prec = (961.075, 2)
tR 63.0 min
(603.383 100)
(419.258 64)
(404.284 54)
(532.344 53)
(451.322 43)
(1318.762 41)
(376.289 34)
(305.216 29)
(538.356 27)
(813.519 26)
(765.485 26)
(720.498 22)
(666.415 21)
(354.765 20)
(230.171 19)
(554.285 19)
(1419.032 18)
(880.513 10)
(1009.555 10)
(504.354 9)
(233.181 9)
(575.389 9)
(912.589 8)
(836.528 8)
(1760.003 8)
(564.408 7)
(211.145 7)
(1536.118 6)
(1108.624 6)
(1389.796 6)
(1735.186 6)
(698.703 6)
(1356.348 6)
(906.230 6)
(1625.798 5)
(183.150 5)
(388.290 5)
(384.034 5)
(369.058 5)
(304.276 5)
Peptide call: [+304.2071]-NLAPLVEDVQSK[+304.2071] (0.99)
Modifications: a TMTpro tag on the N-terminus and a TMTpro tag on K12
Calculated mass: 1920.1177 Da
Observed mass: 1920.135 Da
Stretches of unproven order: P4-L5
Assigned peaks:
183.150  PL-CO internal
211.145  PL internal
305.216  intact tag
419.258  b1
451.322  y1
504.354  a2
532.344  b2
538.356  y2
554.285  PLVED internal
575.389  a3
603.383  b3
666.415  y3
765.485  y4
813.519  b5
880.513  y5
912.589  b6
1009.555  y6
1108.624  y7
1318.762  y9
1389.796  y10

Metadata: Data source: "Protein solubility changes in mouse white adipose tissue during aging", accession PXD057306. The sample comes from Mus musculus. The sample: run type: fraction series; material: white adipose tissue; fraction: basic pH reverse phase fraction 34. Proteolysis was carried out with trypsin. Instrument = Q Exactive HF; fragmentation = HCD.